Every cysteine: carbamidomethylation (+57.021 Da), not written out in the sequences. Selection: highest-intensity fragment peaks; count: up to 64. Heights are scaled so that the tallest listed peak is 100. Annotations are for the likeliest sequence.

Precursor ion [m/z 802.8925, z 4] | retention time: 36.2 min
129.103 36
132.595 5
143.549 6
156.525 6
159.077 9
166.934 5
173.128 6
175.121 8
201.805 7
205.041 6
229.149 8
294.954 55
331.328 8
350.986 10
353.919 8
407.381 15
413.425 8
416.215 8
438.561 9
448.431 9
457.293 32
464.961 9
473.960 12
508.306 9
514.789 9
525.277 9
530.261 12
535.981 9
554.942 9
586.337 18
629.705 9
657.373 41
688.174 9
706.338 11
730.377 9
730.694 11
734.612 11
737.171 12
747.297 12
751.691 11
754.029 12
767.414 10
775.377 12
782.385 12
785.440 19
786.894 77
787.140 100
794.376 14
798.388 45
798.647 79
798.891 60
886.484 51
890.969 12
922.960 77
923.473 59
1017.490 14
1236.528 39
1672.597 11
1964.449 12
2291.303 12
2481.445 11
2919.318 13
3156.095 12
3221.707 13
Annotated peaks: b2 = 159.077 | y1 = 175.121 | y4++ = 229.149 | y4 = 457.293 | y10++ = 514.789 | y5 = 586.337 | y6 = 657.373 | b7 = 747.297 | y7-H2O = 767.414 | y7 = 785.440 | parent-CH4SO++++ = 786.894 | parent-CH4SO++++ isotope = 787.140 | parent-H2O++++ = 798.388 | parent-NH3++++ = 798.647 | parent-NH3++++ isotope = 798.891 | y8 = 886.484 | y17-CH4SO++ = 890.969 | y17++ = 922.960 | b18++ = 1017.490 | b11 = 1236.528
Proposed peptides: {"SADSDRDVFNEKPSKEEVM[+15.9949]AATQAEGPKR": "90%"}
Error: +9.5 ppm; Bond coverage: 12 of 28; Species: Homo sapiens; Residues whose order the peaks leave open: S1-A2, D3-D7, V8-E11, P13-V18, G26-K28

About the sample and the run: Organism: Homo sapiens. For digestion, trypsin was used. The technique used to fragment the peptides was HCD.